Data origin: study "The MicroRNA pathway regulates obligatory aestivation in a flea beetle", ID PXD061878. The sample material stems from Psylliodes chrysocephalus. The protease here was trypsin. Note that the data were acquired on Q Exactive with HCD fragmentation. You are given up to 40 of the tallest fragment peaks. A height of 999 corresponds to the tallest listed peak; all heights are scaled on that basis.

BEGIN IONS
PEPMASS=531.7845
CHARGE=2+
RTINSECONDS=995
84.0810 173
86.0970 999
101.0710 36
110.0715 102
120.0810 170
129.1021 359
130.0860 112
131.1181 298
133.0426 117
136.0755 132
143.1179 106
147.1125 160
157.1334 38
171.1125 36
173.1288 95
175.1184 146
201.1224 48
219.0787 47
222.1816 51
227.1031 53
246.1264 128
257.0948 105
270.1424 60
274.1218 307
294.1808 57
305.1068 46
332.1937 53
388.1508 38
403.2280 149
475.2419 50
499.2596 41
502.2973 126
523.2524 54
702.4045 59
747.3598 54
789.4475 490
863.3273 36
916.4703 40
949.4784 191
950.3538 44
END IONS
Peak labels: 147.1125 y1; 332.1937 y3; 403.2280 y4; 502.2973 y5; 702.4045 y7; 789.4475 y8; 949.4784 y9; 475.2419 y9(2+); 274.1218 b2; 129.1021 y1-H2O; 130.0860 y1-NH3; 246.1264 a2; 143.1179 int VA-CO; 171.1125 int VA; 173.1288 int TV-CO; 201.1224 int TV; 84.0810 immonium K-NH3; 86.0970 immonium L/I; 101.0710 immonium Q; 133.0426 immonium C(cam)
Call: IC[Carbamidomethyl]STVVAGQK 99%
Mods: carbamidomethylation on C2
Chemical formula: C44H79N13O15S
Calculated monoisotopic mass: 1061.5539 Da
Share of listed intensity explained: 70%
Bond coverage: 7 of 9
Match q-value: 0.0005
From protein: Uncharacterized protein (PSYICH_LOCUS14360, A0A9P0GFZ1)
Precursor neutral mass: 1061.554 Da